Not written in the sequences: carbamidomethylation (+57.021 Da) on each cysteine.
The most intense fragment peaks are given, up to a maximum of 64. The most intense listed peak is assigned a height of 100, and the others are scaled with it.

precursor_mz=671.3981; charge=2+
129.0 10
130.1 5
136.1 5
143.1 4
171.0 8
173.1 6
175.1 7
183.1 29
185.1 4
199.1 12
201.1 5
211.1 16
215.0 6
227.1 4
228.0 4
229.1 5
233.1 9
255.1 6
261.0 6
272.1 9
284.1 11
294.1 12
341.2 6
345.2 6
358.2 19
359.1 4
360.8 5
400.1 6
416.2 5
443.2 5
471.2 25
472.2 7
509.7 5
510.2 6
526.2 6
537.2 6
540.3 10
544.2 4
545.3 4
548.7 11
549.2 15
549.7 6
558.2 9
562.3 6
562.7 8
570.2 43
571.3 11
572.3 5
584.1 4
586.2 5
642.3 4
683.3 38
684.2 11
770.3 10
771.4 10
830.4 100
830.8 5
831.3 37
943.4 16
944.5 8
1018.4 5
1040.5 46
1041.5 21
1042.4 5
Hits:
* LSTPIFIVAQPR (prob. 99%)
Formula: C63H104N16O16; Calculated mass: 1340.7816 Da; Intensity explained: 51%; Bond coverage: 10 of 11; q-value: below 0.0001; Protein's organism: Trichodesmium erythraeum; Stretches of unproven order: L1-S2
Marked peaks:
173.1 → a2
175.1 → y1
183.1 → b2-18
201.1 → b2
255.1 → y2-17
272.1 → y2
284.1 → b3-18
400.1 → y3
471.2 → y4
570.2 → y5
683.3 → y6
684.2 → y6 M+1
830.4 → y7
943.4 → y8
944.5 → y8 M+1
1040.5 → y9
1041.5 → y9 M+1

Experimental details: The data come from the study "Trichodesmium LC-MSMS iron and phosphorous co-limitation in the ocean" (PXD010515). The sample under study is from Trichodesmium erythraeum IMS101. Recorded for this sample: strain: IMS101. Digestion enzyme: trypsin. Acquired on Orbitrap Fusion. Expect fragment mass errors of up to 0.5 m/z.